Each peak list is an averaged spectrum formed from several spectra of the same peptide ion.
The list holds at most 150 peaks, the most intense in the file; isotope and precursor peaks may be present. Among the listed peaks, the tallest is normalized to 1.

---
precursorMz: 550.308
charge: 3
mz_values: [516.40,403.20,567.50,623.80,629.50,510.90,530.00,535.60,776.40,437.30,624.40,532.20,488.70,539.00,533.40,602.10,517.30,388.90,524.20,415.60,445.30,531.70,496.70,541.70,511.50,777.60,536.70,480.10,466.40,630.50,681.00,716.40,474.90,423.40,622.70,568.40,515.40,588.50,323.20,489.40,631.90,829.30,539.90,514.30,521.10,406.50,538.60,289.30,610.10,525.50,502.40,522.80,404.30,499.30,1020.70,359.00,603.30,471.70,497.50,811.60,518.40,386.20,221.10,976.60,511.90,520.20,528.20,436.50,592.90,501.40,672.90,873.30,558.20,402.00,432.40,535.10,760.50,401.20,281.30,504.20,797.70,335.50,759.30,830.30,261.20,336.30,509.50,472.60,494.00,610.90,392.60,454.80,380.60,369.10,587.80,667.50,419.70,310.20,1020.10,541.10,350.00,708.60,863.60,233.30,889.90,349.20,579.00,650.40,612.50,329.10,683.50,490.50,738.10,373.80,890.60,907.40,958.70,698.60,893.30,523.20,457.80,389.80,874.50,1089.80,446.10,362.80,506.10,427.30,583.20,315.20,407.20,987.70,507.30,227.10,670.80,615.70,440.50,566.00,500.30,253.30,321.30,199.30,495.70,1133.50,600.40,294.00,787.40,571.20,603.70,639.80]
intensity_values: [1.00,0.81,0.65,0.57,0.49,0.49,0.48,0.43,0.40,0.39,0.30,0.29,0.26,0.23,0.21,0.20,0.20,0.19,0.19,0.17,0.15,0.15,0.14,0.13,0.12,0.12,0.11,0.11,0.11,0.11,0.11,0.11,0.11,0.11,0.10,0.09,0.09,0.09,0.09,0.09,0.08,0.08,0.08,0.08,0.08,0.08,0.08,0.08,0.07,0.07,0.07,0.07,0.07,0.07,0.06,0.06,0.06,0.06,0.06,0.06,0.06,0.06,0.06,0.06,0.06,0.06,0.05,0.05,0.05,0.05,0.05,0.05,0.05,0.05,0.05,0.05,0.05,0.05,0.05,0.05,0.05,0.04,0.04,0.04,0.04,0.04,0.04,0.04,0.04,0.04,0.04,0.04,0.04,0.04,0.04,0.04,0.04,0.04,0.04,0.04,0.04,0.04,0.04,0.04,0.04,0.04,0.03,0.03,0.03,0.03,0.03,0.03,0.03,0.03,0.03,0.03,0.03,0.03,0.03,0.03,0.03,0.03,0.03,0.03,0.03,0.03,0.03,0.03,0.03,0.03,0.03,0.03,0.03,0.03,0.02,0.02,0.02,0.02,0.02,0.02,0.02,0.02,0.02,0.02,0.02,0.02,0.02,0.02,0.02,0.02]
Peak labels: b7^2 at 388.90, b4 at 403.20, b4 isotope at 404.30, y8^2 at 437.30, y9^2 at 510.90, b10-H2O^2 at 515.40, b5 or y14^3 at 516.40, b10^2 at 524.20, y10^2 at 567.50, y11^2 at 623.80, b6 at 629.50, b6 isotope at 630.50, b7 at 776.40, b7 isotope at 777.60
First choice: CLVSLLFVDGEKGLR, very high, 98%
Elemental formula: C74H125N19O21S; Share of listed intensity explained: 38%; Bonds covered: 5 of 14; Taxon: Schizosaccharomyces pombe; Stretches of unproven order: C1-S4, V8-G10, E11-R15

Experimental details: Source species: Schizosaccharomyces pombe. Method used for fragmentation: CID. Fragment tolerance: 0.5 m/z.